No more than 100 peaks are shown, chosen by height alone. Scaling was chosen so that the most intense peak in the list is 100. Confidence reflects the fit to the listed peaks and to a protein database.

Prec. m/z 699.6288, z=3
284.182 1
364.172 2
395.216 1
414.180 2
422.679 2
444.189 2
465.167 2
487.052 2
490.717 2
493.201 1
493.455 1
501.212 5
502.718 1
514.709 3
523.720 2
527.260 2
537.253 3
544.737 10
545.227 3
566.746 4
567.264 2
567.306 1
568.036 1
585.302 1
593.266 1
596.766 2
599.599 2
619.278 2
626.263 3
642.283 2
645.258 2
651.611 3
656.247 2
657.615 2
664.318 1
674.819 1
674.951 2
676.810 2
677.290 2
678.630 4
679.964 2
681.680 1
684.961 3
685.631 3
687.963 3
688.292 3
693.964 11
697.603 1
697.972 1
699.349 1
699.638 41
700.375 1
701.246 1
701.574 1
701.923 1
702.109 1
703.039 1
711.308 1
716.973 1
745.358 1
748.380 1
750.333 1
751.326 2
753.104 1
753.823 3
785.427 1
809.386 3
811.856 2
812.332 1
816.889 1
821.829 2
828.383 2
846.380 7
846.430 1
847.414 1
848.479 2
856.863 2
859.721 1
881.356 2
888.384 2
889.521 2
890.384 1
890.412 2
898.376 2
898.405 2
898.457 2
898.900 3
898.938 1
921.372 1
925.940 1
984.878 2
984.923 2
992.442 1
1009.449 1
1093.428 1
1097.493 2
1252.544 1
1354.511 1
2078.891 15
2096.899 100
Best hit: (cam)-DEYERHNSYTC(cam)EATHK, 0.20; alternatively DE(cam)YERHNSYTC(cam)EATHK, 0.10; alternatively D(cam)EYERHNSYTC(cam)EATHK, 0.05; alternatively anything else, 0.65
Localization is not certain.
Measured neutral mass: 2095.865 Da
Annotated peaks (best match): [(585.302, "y5"), (846.380, "y7"), (1009.449, "y8"), (898.405, "y14^2+"), (642.283, "y15^3+"), (465.167, "b3"), (444.189, "b6^2+"), (501.212, "b7^2+"), (544.737, "b8^2+"), (626.263, "b9^2+"), (364.172, "y6-H2O^2+"), (828.383, "y7-H2O"), (596.766, "y10-H2O^2+"), (812.332, "b12-H2O^2+"), (898.376, "b14-H2O^2+"), (693.964, "prec-NH3^3+"), (699.638, "prec^3+"), (2096.899, "prec"), (898.900, "y14^2+ isotope")]

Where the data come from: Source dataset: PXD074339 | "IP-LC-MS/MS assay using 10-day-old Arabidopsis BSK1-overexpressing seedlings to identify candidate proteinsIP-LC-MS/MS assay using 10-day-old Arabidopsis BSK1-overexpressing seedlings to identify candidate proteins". In terms of species, the sample is from Arabidopsis thaliana. The study seeks proteins that interact with the kinase BSK1 in Arabidopsis. Experimental condition: material: seedlings; time: 10 days; extract: anti-GFP immunoprecipitation. The digesting enzyme was trypsin. Spectra from timsTOF Pro, fragmentation method CID.